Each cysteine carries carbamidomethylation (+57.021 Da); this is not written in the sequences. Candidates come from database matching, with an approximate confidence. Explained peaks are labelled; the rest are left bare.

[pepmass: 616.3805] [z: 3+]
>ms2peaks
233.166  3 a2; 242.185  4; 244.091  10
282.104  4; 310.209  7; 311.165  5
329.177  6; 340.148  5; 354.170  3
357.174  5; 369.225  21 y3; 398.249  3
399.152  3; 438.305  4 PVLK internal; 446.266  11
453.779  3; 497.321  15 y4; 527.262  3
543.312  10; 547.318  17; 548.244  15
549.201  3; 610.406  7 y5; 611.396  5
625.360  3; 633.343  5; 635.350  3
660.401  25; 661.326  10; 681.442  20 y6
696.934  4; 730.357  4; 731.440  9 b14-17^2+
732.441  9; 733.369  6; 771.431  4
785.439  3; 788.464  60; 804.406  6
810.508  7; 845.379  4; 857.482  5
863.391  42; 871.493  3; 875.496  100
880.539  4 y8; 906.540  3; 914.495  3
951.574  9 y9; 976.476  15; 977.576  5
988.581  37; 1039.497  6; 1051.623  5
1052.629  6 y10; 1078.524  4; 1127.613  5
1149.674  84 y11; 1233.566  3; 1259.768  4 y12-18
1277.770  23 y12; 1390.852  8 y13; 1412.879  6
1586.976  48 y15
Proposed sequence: LFPVLKPTAAQALKPPR (99%)
Mods: none
Theoretical neutral mass: 1846.1193 Da
Precursor mass error: +0.2 ppm
Source protein: Leucine rich repeat containing 37 (Lrrc37, A2A9H6)
Protein positions: 651-667
Protein's organism: Mus musculus

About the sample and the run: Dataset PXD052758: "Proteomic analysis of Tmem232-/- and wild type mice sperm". The analysed material came from Mus musculus. Sample conditions: material: sperm from caudal epididymis; time: 8 weeks old; multiplexed genotypes: Tmem232 knockout and wild type. Digestion enzyme: trypsin. Data were collected on timsTOF Pro. Where isotope peaks gave a fragment's charge, it was converted to its singly charged m/z.